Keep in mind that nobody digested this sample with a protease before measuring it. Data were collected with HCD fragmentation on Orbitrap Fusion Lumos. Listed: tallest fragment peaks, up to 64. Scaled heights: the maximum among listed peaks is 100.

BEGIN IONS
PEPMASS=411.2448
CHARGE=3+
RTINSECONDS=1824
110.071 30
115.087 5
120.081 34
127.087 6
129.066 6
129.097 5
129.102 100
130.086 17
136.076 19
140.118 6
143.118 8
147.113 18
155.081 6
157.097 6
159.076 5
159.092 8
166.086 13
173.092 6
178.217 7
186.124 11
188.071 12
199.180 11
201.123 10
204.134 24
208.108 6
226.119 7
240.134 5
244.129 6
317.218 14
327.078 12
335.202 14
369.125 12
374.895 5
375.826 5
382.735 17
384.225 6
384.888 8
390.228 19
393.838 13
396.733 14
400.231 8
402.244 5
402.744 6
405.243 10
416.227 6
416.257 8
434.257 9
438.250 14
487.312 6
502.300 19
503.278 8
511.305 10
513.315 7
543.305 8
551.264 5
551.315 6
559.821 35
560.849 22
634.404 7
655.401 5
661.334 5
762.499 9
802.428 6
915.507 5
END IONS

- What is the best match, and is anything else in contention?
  {"IIRDKGTMLGK": "99%"}

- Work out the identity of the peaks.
  147.113: y1 | 204.134: y2 | 317.218: y3 | 503.278: y9 2+ | 559.821: y10 2+ | 915.507: b8 | 543.305: b10 2+ | 129.102: y1-H2O | 130.086: y1-NH3 | 186.124: y2-H2O | 416.227: y8-H2O 2+ | 384.225: b7-NH3 2+ | 199.180: a2 | 405.243: prec-H2O 3+ | 400.231: internal RDK | 513.315: internal IRDK

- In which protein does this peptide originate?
  Carbamoyl-phosphate synthase [ammonia], mitochondrial (CPS1, P31327), residues 172 to 182.

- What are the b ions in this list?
  b8 and b10.